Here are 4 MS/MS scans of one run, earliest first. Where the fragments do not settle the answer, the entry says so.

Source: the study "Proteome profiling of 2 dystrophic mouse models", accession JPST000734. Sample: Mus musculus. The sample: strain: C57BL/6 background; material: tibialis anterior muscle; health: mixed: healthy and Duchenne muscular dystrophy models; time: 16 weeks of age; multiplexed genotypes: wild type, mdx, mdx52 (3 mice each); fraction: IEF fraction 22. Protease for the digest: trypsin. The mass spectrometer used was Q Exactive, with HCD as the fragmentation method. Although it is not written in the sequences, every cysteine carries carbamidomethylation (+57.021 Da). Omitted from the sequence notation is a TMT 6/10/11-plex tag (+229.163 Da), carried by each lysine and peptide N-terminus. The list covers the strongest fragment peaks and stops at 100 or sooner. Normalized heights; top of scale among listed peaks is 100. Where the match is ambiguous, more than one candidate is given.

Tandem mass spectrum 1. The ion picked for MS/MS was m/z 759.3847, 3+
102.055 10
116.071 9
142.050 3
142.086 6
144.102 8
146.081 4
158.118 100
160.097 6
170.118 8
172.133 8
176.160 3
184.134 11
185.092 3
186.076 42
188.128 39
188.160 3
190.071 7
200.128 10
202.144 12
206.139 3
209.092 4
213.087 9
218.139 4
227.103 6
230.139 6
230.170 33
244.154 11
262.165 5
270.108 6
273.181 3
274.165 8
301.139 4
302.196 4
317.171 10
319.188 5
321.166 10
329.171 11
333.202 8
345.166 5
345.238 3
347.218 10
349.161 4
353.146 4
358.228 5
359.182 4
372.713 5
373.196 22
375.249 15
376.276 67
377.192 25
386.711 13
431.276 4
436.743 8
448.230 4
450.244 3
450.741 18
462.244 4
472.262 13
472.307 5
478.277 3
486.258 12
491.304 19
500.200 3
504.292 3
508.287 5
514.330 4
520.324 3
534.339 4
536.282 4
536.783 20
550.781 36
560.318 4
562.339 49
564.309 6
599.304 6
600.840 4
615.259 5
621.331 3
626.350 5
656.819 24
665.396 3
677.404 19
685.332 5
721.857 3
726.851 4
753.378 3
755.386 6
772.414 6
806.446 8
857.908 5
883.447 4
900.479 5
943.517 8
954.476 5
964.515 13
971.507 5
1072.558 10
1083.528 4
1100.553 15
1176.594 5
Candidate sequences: no reliable match

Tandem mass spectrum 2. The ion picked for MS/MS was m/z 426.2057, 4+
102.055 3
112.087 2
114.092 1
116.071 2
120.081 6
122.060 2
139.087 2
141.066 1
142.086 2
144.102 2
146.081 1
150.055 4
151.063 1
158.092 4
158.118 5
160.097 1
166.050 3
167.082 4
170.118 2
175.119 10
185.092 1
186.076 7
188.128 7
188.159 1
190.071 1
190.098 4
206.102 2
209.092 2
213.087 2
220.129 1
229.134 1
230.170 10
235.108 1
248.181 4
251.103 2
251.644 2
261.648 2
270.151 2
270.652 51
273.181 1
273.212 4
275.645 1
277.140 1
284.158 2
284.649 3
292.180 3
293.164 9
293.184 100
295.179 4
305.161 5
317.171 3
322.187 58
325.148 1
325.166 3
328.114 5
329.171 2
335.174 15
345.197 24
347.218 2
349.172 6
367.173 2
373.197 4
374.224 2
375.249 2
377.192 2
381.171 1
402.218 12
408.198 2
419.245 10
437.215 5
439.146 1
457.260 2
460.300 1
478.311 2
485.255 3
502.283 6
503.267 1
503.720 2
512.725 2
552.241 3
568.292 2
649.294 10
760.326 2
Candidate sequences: unknown

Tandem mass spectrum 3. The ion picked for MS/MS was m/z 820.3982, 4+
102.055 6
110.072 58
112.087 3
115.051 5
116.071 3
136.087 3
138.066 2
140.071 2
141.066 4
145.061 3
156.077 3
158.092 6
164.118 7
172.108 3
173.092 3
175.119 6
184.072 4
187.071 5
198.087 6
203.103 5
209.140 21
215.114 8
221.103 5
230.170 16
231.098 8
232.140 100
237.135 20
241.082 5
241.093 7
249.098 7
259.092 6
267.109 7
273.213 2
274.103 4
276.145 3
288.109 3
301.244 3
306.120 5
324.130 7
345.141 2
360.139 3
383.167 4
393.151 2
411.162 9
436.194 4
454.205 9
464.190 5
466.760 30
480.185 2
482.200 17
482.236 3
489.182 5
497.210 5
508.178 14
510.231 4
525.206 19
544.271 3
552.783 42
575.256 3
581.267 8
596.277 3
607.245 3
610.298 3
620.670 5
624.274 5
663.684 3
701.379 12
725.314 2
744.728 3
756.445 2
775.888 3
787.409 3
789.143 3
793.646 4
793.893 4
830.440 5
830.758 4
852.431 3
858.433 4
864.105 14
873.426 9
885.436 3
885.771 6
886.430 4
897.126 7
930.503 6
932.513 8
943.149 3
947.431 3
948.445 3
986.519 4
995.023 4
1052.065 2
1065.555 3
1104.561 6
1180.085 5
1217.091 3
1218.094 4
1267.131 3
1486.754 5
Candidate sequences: none found

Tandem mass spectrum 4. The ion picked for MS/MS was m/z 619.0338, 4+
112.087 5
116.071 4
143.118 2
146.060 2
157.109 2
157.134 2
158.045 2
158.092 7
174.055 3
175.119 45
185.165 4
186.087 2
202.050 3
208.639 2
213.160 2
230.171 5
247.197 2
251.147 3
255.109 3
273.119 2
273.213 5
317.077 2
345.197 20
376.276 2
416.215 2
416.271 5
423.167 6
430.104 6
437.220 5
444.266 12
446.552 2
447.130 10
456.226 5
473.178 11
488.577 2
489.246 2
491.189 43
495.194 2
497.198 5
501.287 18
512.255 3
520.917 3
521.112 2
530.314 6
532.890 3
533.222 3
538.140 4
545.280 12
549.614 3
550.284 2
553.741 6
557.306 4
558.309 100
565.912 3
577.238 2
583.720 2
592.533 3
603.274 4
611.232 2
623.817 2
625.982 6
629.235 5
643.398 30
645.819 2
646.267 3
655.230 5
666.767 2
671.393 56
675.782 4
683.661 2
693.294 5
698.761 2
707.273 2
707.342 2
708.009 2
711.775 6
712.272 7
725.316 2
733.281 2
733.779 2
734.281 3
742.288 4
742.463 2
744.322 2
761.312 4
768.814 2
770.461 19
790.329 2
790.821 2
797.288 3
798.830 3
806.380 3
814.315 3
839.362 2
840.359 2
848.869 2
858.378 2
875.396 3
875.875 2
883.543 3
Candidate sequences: not identified